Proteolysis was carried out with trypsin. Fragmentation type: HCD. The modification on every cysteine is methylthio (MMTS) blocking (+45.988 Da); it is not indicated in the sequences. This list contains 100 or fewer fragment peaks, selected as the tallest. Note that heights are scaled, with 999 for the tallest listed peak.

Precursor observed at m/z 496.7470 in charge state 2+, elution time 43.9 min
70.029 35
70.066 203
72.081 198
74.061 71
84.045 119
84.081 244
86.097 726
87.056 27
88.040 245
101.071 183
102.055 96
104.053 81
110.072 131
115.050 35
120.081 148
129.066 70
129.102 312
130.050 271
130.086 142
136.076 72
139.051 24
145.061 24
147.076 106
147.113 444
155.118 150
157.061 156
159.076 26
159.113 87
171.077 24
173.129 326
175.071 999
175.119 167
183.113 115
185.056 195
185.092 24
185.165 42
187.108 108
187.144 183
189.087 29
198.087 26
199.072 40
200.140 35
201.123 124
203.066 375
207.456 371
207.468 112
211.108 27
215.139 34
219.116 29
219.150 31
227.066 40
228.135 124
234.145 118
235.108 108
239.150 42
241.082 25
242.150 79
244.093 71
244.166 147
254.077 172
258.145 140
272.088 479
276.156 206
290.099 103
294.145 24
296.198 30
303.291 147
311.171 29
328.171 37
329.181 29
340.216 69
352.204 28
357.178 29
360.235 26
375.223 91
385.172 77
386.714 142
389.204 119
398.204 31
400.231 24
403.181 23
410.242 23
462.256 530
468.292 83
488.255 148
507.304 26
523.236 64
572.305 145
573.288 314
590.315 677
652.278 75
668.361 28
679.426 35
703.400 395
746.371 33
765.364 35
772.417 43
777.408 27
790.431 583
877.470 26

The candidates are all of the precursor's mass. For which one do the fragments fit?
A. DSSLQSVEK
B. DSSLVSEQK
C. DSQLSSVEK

A, that is, DSSLQSVEK.

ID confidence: 0.99
Ions assigned:
y1 147.113
y2 276.156
y3 375.223
y4 462.256
y5 590.315
y6 703.400
y6^2 352.204
y7 790.431
y8 877.470
b2 203.066
b3 290.099
b4 403.181
y1-18 129.102
y1-17 130.086
y2-18 258.145
y5-18 572.305
y5-17 573.288
y7-18 772.417
y7-18^2 386.714
b2-18 185.056
b3-18 272.088
b4-18 385.172
a1 88.040
a2 175.071
internal-SV-28 159.113
internal-SL-28 173.129
internal-SL-18 183.113
internal-SV 187.108
internal-SL 201.123
internal-LQ 242.150
internal-SLQ-18 311.171
internal-SLQ 329.181
Imm-V 72.081
Imm-E-18 84.045
Imm-K-17 84.081
Imm-L/I 86.097
Imm-Q 101.071
Imm-E 102.055